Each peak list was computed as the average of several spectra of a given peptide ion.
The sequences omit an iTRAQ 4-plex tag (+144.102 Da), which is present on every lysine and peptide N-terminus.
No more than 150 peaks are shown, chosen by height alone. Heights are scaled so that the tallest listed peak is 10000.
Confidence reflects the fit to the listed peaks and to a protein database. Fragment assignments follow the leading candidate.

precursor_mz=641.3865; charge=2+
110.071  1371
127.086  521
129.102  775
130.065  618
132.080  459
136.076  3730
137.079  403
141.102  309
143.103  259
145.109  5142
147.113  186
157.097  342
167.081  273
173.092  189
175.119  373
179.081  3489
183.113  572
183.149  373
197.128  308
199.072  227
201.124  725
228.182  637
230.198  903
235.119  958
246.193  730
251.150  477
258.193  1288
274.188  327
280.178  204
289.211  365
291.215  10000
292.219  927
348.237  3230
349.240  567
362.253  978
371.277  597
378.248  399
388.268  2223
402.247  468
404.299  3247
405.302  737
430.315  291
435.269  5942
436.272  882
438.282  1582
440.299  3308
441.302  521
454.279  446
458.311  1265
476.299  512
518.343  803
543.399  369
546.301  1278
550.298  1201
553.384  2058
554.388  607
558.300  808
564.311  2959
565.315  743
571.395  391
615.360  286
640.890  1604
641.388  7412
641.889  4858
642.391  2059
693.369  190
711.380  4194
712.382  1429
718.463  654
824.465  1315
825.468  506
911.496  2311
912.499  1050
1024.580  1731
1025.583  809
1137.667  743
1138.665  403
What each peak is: 291.215 [y1] | 348.237 [y2] | 435.269 [y3] | 564.311 [y4] | 711.380 [y5] | 824.465 [y6] | 911.496 [y7] | 1024.580 [y8] | 258.193 [b1] | 371.277 [b2] | 458.311 [b3] | 571.395 [b4] | 718.463 [b5] | 274.188 [y1-NH3] | 546.301 [y4-H2O] | 693.369 [y5-H2O] | 440.299 [b3-H2O] | 553.384 [b4-H2O] | 230.198 [a1] | 430.315 [a3] | 543.399 [a4] | 641.388 [precursor^2+] | 183.113 [int. LS-H2O] | 201.124 [int. LS] | 145.109 [tag ion] | 292.219 [y1 iso1] | 349.240 [y2 iso1] | 436.272 [y3 iso1] | 441.302 [b3-H2O iso1] | 554.388 [b4-H2O iso1] | 565.315 [y4 iso1] | 641.889 [precursor^2+ iso1] | 642.391 [precursor^2+ iso2] | 712.382 [y5 iso1] | 825.468 [y6 iso1] | 912.499 [y7 iso1] | 1025.583 [y8 iso1]
Possible peptides: {"ILSLFESGK": 0.99}
Modifications: only the fixed ones | Monoisotopic mass: 1280.7584 Da | Share of listed intensity explained: 68% | Bond coverage: 8 of 8

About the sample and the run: The origin of the sample is Plasmodium falciparum. The fragmentation method was HCD.